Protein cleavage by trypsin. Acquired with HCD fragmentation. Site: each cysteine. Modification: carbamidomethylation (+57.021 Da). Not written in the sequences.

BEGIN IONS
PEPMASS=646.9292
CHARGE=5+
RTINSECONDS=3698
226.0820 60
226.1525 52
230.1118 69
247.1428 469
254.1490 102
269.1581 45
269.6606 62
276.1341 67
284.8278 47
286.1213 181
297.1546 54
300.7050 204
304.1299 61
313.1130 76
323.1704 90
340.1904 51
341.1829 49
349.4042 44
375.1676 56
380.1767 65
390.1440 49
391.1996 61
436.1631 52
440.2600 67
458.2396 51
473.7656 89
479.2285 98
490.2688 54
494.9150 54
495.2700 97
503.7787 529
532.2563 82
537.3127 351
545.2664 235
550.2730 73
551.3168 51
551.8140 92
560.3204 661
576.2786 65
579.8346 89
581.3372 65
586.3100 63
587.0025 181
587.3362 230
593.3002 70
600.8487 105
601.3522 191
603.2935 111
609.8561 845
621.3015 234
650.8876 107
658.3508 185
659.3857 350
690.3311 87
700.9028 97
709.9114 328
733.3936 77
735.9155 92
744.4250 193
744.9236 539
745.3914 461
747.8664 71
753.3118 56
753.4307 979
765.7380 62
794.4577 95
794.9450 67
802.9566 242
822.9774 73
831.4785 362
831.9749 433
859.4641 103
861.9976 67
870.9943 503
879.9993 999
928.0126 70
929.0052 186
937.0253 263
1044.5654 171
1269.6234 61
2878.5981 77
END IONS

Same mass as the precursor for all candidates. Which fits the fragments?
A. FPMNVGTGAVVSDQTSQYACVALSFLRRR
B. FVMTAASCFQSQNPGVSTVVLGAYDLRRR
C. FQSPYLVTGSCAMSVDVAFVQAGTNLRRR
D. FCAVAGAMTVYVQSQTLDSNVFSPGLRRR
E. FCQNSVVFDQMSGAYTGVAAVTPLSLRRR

Answer: B

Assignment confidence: near certain
Fragment matches:
* 230.1118 = int AAS
* 247.1428 = b2
* 254.1490 = int PGV
* 276.1341 = int FQ
* 286.1213 = int MTA-H2O
* 300.7050 = y4 2+
* 304.1299 = int MTA
* 341.1829 = int PGVS
* 375.1676 = int MTAA
* 390.1440 = int AASC
* 436.1631 = int CFQ
* 479.2285 = b4
* 495.2700 = y8-NH3 2+
* 503.7787 = y8 2+
* 532.2563 = b5-H2O
* 550.2730 = b5
* 551.3168 = y9-H2O 2+
* 551.8140 = y9-NH3 2+
* 560.3204 = y9 2+
* 587.0025 = y16 3+
* 587.3362 = y16 3+ iso1
* 600.8487 = y10-H2O 2+
* 601.3522 = y10-NH3 2+
* 603.2935 = b6-H2O
* 609.8561 = y10 2+
* 621.3015 = b6
* 659.3857 = y11 2+
* 690.3311 = b7-H2O
* 700.9028 = y12-H2O 2+
* 709.9114 = y12 2+
* 744.4250 = y13-H2O 2+
* 744.9236 = y13-NH3 2+
* 753.4307 = y13 2+
* 794.4577 = y14-NH3 2+
* 802.9566 = y14 2+
* 831.4785 = y15 2+
* 831.9749 = y15 2+ iso1
* 870.9943 = y16-H2O 2+
* 879.9993 = y16 2+
* 928.0126 = y17-H2O 2+
* 937.0253 = y17 2+
* 1044.5654 = y19 2+